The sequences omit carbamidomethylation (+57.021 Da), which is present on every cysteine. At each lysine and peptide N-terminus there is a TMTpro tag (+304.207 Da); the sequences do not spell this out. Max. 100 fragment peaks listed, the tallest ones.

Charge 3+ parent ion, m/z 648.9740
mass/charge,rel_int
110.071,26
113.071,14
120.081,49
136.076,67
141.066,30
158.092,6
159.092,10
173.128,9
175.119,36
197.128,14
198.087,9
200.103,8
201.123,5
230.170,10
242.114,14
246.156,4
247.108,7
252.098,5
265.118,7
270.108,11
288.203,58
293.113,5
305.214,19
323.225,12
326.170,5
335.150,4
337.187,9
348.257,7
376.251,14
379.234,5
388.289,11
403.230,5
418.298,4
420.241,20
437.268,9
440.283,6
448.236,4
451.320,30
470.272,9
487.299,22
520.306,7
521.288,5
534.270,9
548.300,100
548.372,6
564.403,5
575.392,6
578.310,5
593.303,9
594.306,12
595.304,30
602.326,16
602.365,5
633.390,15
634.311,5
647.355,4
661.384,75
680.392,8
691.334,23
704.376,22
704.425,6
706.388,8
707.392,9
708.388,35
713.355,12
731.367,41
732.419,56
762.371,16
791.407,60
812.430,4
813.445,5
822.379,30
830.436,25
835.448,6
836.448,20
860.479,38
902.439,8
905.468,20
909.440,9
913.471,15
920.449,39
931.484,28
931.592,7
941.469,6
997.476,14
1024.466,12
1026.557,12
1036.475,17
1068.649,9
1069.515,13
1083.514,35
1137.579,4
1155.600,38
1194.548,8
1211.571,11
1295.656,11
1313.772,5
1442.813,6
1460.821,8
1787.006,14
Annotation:
175.119  y1 +R
335.150  y2 +C
448.236  y3 +L
634.311  y4 +W
691.334  y5 +G
762.371  y6 +A
909.440  y7 +F
1024.466  y8 +D
521.288  b2 +SE
578.310  b3 +G
822.379  b5 +ED
1036.475  b7 +VD
158.092  y1-NH3
120.081  immonium F
159.092  immonium W
305.214  tag ion
Top candidate: SEGEDVDFAGWLCR - 90%
Formula: C78[13C]7H126N20[15N]2O28S; Monoisotopic mass: 1943.9008 Da; Precursor mass error: -0.3 ppm; Cleavages seen: 11 of 13; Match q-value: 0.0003; Source protein: Dual specificity mitogen-activated protein kinase kinase 2 (Map2k2, P36506); Species: Rattus norvegicus; Residues the ladder does not order: S1-E2, E4-D5

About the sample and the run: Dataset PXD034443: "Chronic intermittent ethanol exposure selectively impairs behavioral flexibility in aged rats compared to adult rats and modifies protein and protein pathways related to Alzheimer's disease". Sample from Rattus norvegicus. The sample: material: hippocampus; time: young adult (8 weeks old at start); tmt mix: ethanol gavage and water gavage rats; fraction: 17. Proteins were cut into peptides with trypsin. The spectra were recorded on Q Exactive HF.